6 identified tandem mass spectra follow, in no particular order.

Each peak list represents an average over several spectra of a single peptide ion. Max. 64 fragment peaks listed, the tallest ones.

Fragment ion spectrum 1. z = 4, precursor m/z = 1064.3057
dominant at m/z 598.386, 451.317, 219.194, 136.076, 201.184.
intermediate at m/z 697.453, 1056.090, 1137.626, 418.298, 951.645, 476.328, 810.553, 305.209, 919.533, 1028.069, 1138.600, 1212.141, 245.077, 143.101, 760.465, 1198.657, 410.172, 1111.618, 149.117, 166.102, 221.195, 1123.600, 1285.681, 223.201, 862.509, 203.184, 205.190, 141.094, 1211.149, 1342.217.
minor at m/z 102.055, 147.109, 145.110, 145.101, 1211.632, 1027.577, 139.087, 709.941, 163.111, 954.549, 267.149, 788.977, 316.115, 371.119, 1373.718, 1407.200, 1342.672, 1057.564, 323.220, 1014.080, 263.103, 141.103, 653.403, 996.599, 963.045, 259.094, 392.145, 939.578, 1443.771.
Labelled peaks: 451.32 y1 | 598.39 y2 | 697.45 y3 | 810.55 y4 | 939.58 y5 | 996.60 y6 | 418.30 b1 | 951.65 b3 | 476.33 b3(2+) | 653.40 b6(2+) | 709.94 b7(2+) | 760.47 b8(2+) | 788.98 b9(2+) | 862.51 b10(2+) | 919.53 b11(2+) | 963.05 b12(2+) | 1027.58 b13(2+) | 1056.09 b14(2+) | 1137.63 b15(2+) | 1211.15 b16(2+) | 1342.22 b18(2+) | 954.55 b12-NH3(2+) | 245.08 int. DE | 263.10 int. FD | 316.12 int. DEA | 392.15 int. FDE | 410.17 int. FFD | 102.06 imm(E) | 136.08 imm(Y) | 305.21 tag ion | 1211.63 b16(2+) M+1 | 1212.14 b16(2+) M+2
Peptide candidates:
1. [iTRAQ8plex]-LTK[iTRAQ8plex]PEQLTGFNSEGYFFDEASSSNGELVFK[iTRAQ8plex], probability 99%

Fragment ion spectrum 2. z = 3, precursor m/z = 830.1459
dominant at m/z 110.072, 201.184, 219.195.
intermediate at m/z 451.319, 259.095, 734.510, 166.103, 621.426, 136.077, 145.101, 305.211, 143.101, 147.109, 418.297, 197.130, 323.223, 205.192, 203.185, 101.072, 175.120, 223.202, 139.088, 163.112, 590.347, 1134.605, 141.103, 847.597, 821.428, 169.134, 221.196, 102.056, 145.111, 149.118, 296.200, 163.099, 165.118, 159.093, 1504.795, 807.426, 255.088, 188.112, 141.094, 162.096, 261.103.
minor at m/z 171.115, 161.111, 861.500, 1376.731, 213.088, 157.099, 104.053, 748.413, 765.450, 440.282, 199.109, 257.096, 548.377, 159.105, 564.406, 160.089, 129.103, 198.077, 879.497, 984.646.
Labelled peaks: 451.32 y1 | 564.41 y2 | 621.43 y3 | 734.51 y4 | 847.60 y5 | 984.65 y6 | 418.30 b1 | 590.35 b3 | 748.41 b5 | 861.50 b6 | 1134.61 b9 | 1376.73 b11 | 1504.80 b12 | 821.43 b13(2+) | 101.07 imm(Q) | 102.06 imm(E) | 110.07 imm(H) | 305.21 tag ion
Peptide candidates:
1. [iTRAQ8plex]-LGDASLSEGLEQHLLGLK[iTRAQ8plex], probability 99%

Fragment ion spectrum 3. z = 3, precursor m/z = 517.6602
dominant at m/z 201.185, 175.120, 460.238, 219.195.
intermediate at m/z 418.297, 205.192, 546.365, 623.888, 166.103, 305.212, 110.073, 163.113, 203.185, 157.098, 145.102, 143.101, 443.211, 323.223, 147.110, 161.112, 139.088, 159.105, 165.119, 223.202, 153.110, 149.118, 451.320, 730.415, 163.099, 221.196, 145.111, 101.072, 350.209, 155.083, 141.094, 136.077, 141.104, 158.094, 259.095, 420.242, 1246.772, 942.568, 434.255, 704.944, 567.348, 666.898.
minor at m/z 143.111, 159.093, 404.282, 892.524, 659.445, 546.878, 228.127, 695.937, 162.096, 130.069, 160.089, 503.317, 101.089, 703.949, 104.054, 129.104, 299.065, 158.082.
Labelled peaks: 175.12 y1 | 460.24 y4 | 503.32 y6(2+) | 567.35 y7(2+) | 418.30 b1 | 546.37 b2 | 659.45 b3 | 158.09 y1-NH3 | 443.21 y4-NH3 | 101.07 imm(Q) | 104.05 imm(M) | 305.21 tag ion
Peptide candidates:
1. [iTRAQ8plex]-LQLK[iTRAQ8plex]PGMR, probability 99%

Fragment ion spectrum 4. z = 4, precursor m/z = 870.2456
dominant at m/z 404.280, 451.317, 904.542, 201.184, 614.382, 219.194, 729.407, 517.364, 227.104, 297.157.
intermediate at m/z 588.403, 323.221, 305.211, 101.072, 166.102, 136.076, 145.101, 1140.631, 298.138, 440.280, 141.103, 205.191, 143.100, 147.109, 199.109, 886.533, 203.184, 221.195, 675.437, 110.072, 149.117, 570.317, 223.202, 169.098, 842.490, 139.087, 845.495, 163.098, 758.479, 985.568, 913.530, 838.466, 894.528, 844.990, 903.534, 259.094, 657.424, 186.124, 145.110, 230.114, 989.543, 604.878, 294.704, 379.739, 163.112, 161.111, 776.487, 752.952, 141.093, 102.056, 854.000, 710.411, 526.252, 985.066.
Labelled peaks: 451.32 y1 | 614.38 y2 | 729.41 y3 | 842.49 y4 | 913.53 y5 | 570.32 y7(2+) | 404.28 b1 | 517.36 b2 | 588.40 b3 | 675.44 b4 | 776.49 b5 | 604.88 b6(2+) | 752.95 b9(2+) | 854.00 b11(2+) | 903.53 b12(2+) | 985.07 b13(2+) | 657.42 b4-H2O | 758.48 b5-H2O | 844.99 b11-H2O(2+) | 845.50 b11-NH3(2+) | 894.53 b12-H2O(2+) | 297.16 int. PAQ | 298.14 int. PEA | 526.25 int. PEAID | 101.07 imm(Q) | 102.06 imm(E) | 136.08 imm(Y) | 305.21 tag ion | 985.57 b13(2+) M+1
Peptide candidates:
1. [iTRAQ8plex]-VIASTK[iTRAQ8plex]PAQTTVYLEQPEAIDYK[iTRAQ8plex], probability 99%

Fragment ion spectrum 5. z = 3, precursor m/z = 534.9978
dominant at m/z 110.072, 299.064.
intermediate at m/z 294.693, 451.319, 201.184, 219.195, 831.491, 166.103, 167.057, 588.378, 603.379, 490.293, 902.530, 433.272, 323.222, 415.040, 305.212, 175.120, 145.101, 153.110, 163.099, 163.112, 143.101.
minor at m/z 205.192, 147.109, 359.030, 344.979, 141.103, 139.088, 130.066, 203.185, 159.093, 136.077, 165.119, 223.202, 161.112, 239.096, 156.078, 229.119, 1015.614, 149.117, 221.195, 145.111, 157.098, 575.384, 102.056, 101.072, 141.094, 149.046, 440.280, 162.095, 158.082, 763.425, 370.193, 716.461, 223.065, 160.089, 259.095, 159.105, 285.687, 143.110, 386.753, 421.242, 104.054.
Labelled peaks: 451.32 y1 | 588.38 y2 | 294.69 y2(2+) | 386.75 y4(2+) | 433.27 b1 | 490.29 b2 | 603.38 b3 | 716.46 b4 | 831.49 b5 | 902.53 b6 | 1015.61 b7 | 575.38 a3 | 101.07 imm(Q) | 110.07 imm(H) | 305.21 tag ion
Peptide candidates:
1. [iTRAQ8plex]-QGLLDALHK[iTRAQ8plex], probability 99%

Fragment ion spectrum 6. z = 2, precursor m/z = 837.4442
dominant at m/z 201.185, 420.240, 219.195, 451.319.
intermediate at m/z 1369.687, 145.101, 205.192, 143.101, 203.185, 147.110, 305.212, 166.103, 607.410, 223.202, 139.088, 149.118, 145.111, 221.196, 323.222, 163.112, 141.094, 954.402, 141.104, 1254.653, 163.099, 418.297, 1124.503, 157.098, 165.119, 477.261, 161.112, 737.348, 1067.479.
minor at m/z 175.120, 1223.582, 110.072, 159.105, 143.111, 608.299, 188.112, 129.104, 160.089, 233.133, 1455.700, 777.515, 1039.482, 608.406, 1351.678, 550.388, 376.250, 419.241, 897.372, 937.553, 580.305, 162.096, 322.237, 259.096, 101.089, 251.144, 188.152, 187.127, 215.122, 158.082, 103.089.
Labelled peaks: 451.32 y1 | 550.39 y2 | 607.41 y3 | 777.52 y5 | 937.55 y6 | 1254.65 y9 | 420.24 b1 | 477.26 b2 | 608.30 b3 | 737.35 b4 | 897.37 b5 | 954.40 b6 | 1067.48 b7 | 1124.50 b8 | 1223.58 b9 | 580.31 a3 | 1039.48 a7 | 305.21 tag ion | 608.41 y3 M+1
Peptide candidates:
1. [iTRAQ8plex]-N[Deamidated]GMEC[Carbamidomethyl]GIGVK[iTRAQ8plex], probability 99%

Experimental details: Source species: Escherichia coli. Ion dissociation was performed by HCD.